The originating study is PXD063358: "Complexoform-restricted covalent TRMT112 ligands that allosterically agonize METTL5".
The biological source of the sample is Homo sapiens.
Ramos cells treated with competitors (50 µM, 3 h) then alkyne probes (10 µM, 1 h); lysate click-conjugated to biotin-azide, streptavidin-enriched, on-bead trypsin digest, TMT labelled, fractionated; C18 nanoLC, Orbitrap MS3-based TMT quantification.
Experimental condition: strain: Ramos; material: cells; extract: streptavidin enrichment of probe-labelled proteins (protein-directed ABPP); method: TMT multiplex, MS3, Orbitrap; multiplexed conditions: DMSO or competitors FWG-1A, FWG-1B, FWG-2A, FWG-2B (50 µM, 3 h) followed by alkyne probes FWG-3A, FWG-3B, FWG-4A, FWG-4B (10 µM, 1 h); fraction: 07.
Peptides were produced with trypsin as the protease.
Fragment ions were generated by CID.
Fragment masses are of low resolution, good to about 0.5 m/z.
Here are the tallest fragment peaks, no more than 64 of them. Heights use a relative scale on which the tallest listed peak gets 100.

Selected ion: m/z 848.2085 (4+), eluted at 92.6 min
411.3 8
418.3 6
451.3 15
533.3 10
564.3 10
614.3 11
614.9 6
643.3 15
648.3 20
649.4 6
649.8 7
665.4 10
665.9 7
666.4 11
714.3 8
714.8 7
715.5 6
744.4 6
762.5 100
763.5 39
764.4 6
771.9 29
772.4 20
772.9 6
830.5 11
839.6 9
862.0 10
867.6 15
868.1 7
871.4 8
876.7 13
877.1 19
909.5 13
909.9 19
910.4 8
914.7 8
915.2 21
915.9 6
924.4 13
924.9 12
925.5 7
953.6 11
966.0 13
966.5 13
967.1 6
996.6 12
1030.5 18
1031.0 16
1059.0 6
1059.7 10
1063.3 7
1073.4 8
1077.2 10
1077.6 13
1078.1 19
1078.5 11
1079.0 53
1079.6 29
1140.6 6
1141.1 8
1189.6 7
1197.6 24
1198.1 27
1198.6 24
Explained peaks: 451.3 y1 +K[TMTpro], 564.3 y2 +I, 665.4 y3 +T, 762.5 y4 +P, 996.6 y6 +PH, 665.9 y9 2+ +GYN, 924.4 y13 2+, 418.3 b1 +[TMTpro]-I, 533.3 b2 +D, 648.3 b3 +D, 614.3 b5 2+ +FK[TMTpro], 649.8 b6 2+ +A, 714.3 b7 2+ +E, 771.9 b8 2+ +D, 909.9 b10 2+ +FQ, 966.0 b11 2+ +I, 1030.5 b12 2+ +E, 1059.0 b13 2+ +G, 1140.6 b14 2+ +Y, 1198.1 b15 2+ +N, 877.1 b17 3+ +PH, 744.4 y4-H2O, 649.4 b3 iso1, 763.5 y4 iso1
Assignment: [TMTpro]-IDDFK[TMTpro]AEDFQIEGYNPHPTIK[TMTpro] - 0.99
Mods: a TMTpro tag on the N-terminus, a TMTpro tag on K5 and a TMTpro tag on K21
Precursor mass error: -2.2 ppm
Cleavages seen: 17 of 20
Protein: Thymidylate synthase (TYMS, P04818)
Protein's organism: Homo sapiens
Observed mass: 3388.805 Da
Order taken from the database: F4-K5, F9-Q10, P16-H17